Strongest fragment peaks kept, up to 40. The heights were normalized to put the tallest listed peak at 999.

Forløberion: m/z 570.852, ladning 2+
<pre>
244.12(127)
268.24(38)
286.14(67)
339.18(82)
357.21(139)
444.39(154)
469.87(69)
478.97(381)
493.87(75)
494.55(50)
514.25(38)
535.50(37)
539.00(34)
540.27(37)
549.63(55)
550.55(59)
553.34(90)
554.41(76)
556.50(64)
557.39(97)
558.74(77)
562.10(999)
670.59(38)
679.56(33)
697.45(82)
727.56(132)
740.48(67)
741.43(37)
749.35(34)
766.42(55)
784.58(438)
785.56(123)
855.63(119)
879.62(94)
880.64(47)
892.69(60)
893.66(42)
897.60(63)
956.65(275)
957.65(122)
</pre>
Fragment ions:
  244.12 y2
  444.39 y4
  557.39 y5
  670.59 y6
  727.56 y7
  784.58 y8
  855.63 y9
  956.65 y10
  478.97 y10++
  535.50 y11++
  286.14 b3
  697.45 b8
  897.60 b10
  268.24 b3-H2O
  339.18 b4-H2O
  679.56 b8-H2O
  879.62 b10-H2O
  556.50 a7
  357.21 y3 or b4
  562.10 parent-H2O++
  785.56 y8 M+1
  880.64 b10-H2O M+1
  957.65 y10 M+1
Top candidate: ALTAGGILSLPK
Certainty: 50%
Close rivals: AITAGGLLSLPK, 50%
The I/L forms fit the peaks equally well.
Measured neutral mass: 1139.689 Da

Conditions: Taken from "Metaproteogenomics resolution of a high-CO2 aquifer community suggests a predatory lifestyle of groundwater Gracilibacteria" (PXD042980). Recorded for this sample: organism: groundwater microbial community; material: filtered groundwater biomass; setting: high-CO2 cold-water geyser groundwater; extract: SDS protein extract, in-gel tryptic digest. The protease here was trypsin. Spectra were acquired by CID fragmentation; the instrument was LTQ Orbitrap Elite. The fragment scans are low resolution (about ±0.5 m/z).